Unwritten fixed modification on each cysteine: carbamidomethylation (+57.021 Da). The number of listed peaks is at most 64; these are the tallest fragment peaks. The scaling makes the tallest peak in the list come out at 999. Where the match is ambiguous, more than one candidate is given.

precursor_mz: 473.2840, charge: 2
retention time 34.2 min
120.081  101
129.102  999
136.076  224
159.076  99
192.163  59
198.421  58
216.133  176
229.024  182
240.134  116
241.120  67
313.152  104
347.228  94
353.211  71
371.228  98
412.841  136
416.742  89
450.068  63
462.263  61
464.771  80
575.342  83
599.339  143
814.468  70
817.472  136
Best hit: KEILDSKI
Conf.: 0.99
Calculated mass: 944.5542 Da
Mass error: -0.8 ppm
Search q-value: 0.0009
From protein: Oxidation resistance protein 1 (OXR1, Q8N573)
Position in protein: 275-282
Observed mass: 944.553 Da
Order not shown by the fragments: E2-I3, S6-K7
Fragment ions: 240.134 b2-H2O, 241.120 b2-NH3, 347.228 y3, 371.228 b3, 462.263 y4, 464.771 p-NH3(2+), 575.342 y5, 599.339 b5, 814.468 b7, 817.472 y7

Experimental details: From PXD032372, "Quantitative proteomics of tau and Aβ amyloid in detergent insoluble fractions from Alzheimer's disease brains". Taxonomy: Homo sapiens. The sample: material: frontal cortex; clinical group: Alzheimer's disease. The digest was prepared with Lys-N. Fragmentation by HCD; spectra measured on Orbitrap Eclipse.